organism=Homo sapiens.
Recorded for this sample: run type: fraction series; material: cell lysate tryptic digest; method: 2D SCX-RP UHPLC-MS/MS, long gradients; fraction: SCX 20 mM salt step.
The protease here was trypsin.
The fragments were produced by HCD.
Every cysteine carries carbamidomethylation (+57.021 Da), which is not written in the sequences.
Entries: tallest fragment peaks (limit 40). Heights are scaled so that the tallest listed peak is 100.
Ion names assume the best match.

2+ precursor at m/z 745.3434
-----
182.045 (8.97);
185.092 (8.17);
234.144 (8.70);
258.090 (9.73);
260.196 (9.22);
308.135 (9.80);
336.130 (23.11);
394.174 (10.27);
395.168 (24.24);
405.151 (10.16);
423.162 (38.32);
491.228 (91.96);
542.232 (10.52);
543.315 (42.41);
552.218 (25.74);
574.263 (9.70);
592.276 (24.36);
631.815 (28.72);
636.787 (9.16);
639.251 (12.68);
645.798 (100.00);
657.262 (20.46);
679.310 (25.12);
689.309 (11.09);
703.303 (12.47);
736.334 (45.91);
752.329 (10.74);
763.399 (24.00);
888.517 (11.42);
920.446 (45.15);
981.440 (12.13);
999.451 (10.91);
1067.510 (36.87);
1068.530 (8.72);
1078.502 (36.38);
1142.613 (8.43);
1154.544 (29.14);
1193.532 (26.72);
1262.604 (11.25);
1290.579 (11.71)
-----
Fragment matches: 234.144 [y2 +SK], 394.174 [y3 +C], 491.228 [y4 +P], 592.276 [y5 +T], 920.446 [y8 +SLQ], 1067.510 [y9 +F], 1154.544 [y10 +S], 336.130 [b3 +[-17.0265]-QSH], 423.162 [b4 +S], 657.262 [b6 +FS], 999.451 [b9 +LQT], 574.263 [y5-H2O], 703.303 [y6-NH3], 182.045 [b2-NH3], 405.151 [b4-H2O], 552.218 [b5-H2O], 639.251 [b6-H2O], 752.329 [b7-H2O], 981.440 [b9-H2O], 1078.502 [b10-H2O], 308.135 [a3], 395.168 [a4], 736.334 [p-H2O^2], 258.090 [PC internal]
Proposed peptide: [-17.0265]-QSHSFSLQTPCSK
Match confidence: 99%
Close rivals: none found
Mods: cyclisation to pyroglutamate on the N-terminus | Elemental formula: C63H96N18O22S | Monoisotopic mass: 1488.6667 Da | Error: +3.7 ppm | Share of listed intensity explained: 62% | Organism: Homo sapiens | Measured neutral mass: 1488.672 Da